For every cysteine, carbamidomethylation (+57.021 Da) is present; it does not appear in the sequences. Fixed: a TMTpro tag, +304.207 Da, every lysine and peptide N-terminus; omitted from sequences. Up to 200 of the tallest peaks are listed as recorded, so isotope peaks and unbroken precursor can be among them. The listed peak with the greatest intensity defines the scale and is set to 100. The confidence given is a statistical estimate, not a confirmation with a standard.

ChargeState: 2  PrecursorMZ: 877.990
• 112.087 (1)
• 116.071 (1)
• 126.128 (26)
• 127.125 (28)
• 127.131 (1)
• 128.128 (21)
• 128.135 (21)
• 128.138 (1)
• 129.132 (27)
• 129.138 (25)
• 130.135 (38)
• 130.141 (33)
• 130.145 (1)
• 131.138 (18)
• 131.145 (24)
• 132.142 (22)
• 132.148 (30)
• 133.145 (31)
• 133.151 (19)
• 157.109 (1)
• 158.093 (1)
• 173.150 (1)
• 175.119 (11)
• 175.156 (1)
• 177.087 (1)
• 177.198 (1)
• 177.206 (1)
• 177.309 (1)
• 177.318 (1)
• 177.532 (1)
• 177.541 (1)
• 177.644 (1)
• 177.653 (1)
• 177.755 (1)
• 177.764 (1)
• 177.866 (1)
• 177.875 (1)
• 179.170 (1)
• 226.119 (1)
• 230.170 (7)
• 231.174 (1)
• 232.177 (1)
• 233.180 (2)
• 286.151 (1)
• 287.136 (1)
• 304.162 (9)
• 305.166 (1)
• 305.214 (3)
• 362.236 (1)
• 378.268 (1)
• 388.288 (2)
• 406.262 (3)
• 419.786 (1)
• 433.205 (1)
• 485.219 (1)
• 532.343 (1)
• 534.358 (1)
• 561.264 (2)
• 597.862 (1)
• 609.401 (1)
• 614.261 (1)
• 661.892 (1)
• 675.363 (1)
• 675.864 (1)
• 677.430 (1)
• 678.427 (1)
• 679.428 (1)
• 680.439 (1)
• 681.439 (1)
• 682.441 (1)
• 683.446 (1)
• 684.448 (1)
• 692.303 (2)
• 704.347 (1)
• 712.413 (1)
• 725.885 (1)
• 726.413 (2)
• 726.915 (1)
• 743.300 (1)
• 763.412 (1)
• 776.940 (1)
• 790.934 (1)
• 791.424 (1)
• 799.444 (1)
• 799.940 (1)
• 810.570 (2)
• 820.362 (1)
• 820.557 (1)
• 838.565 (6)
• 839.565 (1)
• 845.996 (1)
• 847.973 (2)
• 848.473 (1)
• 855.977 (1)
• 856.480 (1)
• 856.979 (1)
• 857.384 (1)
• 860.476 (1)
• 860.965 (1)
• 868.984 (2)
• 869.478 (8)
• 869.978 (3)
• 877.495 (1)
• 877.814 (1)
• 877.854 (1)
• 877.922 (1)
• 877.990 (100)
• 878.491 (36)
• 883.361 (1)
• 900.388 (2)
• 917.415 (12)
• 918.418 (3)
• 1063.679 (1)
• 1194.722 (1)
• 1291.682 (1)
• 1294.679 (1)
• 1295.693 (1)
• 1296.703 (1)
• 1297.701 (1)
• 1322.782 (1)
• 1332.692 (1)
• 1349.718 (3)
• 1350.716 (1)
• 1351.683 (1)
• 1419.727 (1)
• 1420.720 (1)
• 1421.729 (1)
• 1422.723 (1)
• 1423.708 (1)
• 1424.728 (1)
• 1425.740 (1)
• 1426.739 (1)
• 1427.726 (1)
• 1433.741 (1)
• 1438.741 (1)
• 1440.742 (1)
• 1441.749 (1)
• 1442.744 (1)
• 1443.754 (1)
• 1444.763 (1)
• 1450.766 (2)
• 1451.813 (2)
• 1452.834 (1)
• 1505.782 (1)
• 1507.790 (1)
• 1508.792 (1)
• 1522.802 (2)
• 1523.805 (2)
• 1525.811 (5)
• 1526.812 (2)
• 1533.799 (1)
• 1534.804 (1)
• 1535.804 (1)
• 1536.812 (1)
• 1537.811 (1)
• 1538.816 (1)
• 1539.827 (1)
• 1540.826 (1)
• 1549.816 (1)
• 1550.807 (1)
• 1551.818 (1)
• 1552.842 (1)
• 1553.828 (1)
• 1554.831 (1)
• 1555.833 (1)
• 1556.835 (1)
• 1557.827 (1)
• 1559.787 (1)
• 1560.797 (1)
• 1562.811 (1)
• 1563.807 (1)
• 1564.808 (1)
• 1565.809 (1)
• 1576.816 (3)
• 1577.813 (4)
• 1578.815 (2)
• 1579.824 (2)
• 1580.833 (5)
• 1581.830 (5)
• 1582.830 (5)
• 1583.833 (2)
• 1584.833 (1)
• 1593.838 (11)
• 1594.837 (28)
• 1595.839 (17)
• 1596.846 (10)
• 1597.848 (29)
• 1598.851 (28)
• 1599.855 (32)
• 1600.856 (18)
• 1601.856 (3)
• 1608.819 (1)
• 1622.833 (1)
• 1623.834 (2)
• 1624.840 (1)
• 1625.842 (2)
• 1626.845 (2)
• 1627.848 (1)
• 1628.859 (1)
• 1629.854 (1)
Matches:
- TKPQMQEER [confident, 99%]
PTMs: only the fixed ones
Elemental formula: C62[13C]14H129N17[15N]4O23S
Calculated mass: 1753.9642 Da
Intensity explained: 66%
From protein: U5 small nuclear ribonucleoprotein 200 kDa helicase (SNRNP200, O75643)
Protein positions: 59-67
Protein's organism: Homo sapiens
Order taken from the database: none
Ions assigned: precursor^2 at 877.990; reporter at 130.135; precursor^2 iso1 at 878.491; reporter at 130.141; reporter at 133.145; reporter at 132.148; reporter at 127.125; reporter at 129.132; reporter at 126.128; reporter at 129.138; reporter at 131.145; reporter at 132.142; reporter at 128.135; reporter at 128.128; reporter at 133.151; reporter at 131.138; y7 at 917.415; y1 at 175.119; y2 at 304.162; precursor-NH3^2 at 869.478; b2 at 838.565; whole tag at 305.214; b1 at 406.262; y8 at 1349.718; y7 iso1 at 918.418; precursor-NH3^2 iso1 at 869.978; b7 at 1451.813; y5 at 692.303; precursor-H2O^2 at 868.984; a2 at 810.570; y4 at 561.264; b7^2 at 726.413; y7-NH3 at 900.388; b6^2 at 661.892; b8^2 at 790.934; reporter at 127.131; y8^2 at 675.363; R-NH3 immonium at 112.087; b4 at 1063.679; b2-H2O at 820.557; b5^2 at 597.862; y3 at 433.205; b4^2 at 532.343; y8 iso1 at 1350.716; y1-NH3 at 158.093; b5 at 1194.722; reporter at 130.145; a1 at 378.268; b6 at 1322.782; internal PQMQ at 485.219; b2 iso1 at 839.565; y8-NH3 at 1332.692; reporter at 128.138; b7^2 iso1 at 726.915; internal PQMQE at 614.261; y6 at 820.362; y2-NH3 at 287.136; y8^2 iso1 at 675.864; internal PQMQEE at 743.300; y1-H2O at 157.109; y2-H2O at 286.151; y2 iso1 at 305.166

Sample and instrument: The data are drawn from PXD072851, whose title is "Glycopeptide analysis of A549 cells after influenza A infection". Conditions of this sample: organism: Homo sapiens; influenza A virus; strain: A549; material: cells; fraction: F13. The digestion used trypsin. The spectra were recorded with HCD fragmentation.